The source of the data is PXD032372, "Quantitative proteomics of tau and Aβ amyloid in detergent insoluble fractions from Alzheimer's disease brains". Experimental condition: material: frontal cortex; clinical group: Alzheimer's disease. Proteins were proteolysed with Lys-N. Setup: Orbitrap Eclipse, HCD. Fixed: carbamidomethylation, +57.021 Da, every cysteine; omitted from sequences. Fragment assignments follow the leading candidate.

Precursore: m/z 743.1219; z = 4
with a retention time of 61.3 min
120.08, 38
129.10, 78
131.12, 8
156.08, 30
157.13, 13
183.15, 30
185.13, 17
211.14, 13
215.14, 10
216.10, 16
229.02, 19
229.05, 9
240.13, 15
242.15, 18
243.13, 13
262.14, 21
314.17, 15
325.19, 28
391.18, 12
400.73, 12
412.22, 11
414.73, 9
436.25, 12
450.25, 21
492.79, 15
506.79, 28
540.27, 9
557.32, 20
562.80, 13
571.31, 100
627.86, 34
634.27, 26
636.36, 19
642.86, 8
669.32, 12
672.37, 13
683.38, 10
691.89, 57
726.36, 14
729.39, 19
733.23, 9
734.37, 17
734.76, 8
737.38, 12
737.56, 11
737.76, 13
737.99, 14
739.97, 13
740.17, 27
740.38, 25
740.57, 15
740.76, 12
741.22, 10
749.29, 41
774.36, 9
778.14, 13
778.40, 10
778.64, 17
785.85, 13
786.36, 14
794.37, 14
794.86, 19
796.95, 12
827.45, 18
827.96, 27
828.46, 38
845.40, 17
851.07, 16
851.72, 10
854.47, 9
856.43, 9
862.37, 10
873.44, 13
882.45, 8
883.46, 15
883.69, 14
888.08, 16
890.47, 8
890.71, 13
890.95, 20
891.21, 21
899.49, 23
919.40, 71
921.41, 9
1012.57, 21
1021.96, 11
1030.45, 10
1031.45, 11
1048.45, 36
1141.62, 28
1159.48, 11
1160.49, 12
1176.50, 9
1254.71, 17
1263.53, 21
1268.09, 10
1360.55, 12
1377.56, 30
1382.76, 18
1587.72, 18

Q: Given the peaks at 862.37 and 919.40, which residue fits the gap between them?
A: The residue matching the gap of 57.03 is glycine (G), residue mass 57.02.

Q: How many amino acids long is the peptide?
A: It has 27 residues.

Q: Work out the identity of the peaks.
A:
mz,ion
157.13,internal-AL-CO
183.15,internal-PL-CO
185.13,internal-AL
211.14,internal-PL
215.14,internal-LE-CO
216.10,internal-SQ
242.15,internal-IQ
243.13,internal-LE
262.14,y2+
314.17,internal-ALE
325.19,internal-PLN
391.18,y3+
412.22,internal-PLNS
414.73,b8++
450.25,b9++
506.79,b10++
540.27,internal-PLNSQ
562.80,b11-NH3++
571.31,b11++
627.86,b12++
634.27,y5+
669.32,internal-PLNSQE
672.37,b6+
683.38,b13-NH3++
691.89,b13++
729.39,b7+
749.29,y6+
785.85,y14-NH3++
786.36,y14-NH3++ isotope
794.37,y14++
794.86,y14++ isotope
796.95,b15++
828.46,b8+
862.37,y7+
899.49,b9+
919.40,y8+
1012.57,b10+
1048.45,y9+
1141.62,b11+
1159.48,y10-NH3+
1160.49,y10-NH3+ isotope
1176.50,y10+
1254.71,b12+
1263.53,y11+
1360.55,y12-NH3+
1377.56,y12+
1382.76,b13+
1587.72,y14+

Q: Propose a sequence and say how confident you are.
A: KAKTQDGVALEIQPLNSQEGIDNEEKD (confidence 99%)

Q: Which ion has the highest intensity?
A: The peak at m/z 571.31 is assigned to b11++, which represents the first 11 residues (KAKTQDGVALE), charge 2+.

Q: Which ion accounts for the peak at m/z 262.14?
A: The signal at m/z 262.14 is annotated y2+: the last 2 residues (KD), charge 1+.